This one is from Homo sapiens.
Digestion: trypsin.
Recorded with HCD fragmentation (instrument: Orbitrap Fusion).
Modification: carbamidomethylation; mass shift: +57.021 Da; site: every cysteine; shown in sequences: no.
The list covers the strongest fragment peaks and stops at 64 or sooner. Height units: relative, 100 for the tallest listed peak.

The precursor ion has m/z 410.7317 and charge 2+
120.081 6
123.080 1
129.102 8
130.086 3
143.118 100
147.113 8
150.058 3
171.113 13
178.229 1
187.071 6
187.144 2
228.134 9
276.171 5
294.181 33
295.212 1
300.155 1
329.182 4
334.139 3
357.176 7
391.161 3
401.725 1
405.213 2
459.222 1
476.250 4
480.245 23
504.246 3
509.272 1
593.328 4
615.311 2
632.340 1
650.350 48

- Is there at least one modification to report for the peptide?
  The answer is no.

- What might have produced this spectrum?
  GIGIGEFK
Confidence: high, 99%
Lower-ranked matches: nothing close

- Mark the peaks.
  immonium F 120.081; y1-H2O 129.102; y1-NH3 130.086; a2 143.118; y1 147.113; b2 171.113; int GE 187.071; b3 228.134; y2-H2O 276.171; y2 294.181; int IGE 300.155; int GEF 334.139; int GIGE 357.176; prec-H2O²⁺ 401.725; y3-H2O 405.213; y4 480.245; b6-H2O 509.272; y5 593.328; y6-H2O 632.340; y6 650.350